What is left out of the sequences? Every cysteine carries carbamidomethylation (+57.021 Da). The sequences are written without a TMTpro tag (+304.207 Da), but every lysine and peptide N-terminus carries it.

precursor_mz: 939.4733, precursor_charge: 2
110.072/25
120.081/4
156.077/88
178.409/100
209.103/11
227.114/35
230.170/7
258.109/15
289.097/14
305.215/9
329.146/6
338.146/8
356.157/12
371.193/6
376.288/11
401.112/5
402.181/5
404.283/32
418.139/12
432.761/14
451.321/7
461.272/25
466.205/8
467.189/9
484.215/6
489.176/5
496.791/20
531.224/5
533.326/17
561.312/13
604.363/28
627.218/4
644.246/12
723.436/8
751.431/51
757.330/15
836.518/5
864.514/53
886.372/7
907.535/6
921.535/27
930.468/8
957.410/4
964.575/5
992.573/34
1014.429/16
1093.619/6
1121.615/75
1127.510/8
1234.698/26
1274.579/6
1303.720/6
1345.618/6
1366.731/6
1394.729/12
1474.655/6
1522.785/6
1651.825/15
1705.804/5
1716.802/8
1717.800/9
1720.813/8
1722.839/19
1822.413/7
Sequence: VEAFLGAELCQEAH, probability 0.99
Modified residues: only the fixed ones; Error: +0.4 ppm; Share of listed intensity explained: 75%; Backbone bonds with an ion: 13 of 13; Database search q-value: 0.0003; Specificity: one end was not made by the enzyme; Order not shown by the fragments: none
Explained peaks: [(156.077, "y1 +H"), (227.114, "y2 +A"), (356.157, "y3 +E"), (484.215, "y4 +Q"), (644.246, "y5 +C"), (757.330, "y6 +L"), (886.372, "y7 +E"), (957.410, "y8 +A"), (1014.429, "y9 +G"), (1127.510, "y10 +L"), (1274.579, "y11 +F"), (1345.618, "y12 +A"), (1474.655, "y13 +E"), (404.283, "b1 +V"), (533.326, "b2 +E"), (604.363, "b3 +A"), (751.431, "b4 +F"), (864.514, "b5 +L"), (921.535, "b6 +G"), (992.573, "b7 +A"), (1121.615, "b8 +E"), (1234.698, "b9 +L"), (1394.729, "b10 +C"), (1522.785, "b11 +Q"), (1651.825, "b12 +E"), (209.103, "y2-H2O"), (338.146, "y3-H2O"), (466.205, "y4-H2O"), (467.189, "y4-NH3"), (627.218, "y5-NH3"), (376.288, "a1"), (723.436, "a4"), (836.518, "a5"), (964.575, "a7"), (1093.619, "a8"), (1366.731, "a10"), (930.468, "parent-H2O²⁺"), (258.109, "int QE"), (289.097, "int CQ"), (329.146, "int QEA"), (371.193, "int LGAE"), (402.181, "int LCQ"), (418.139, "int CQE"), (489.176, "int CQEA"), (531.224, "int ELCQ"), (110.072, "immonium H"), (120.081, "immonium F"), (305.215, "whole tag")]

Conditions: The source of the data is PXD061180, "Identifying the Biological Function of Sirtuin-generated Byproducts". The origin of the sample is Homo sapiens. Digestion protease: trypsin. Run on Orbitrap Fusion Lumos, fragmented with HCD.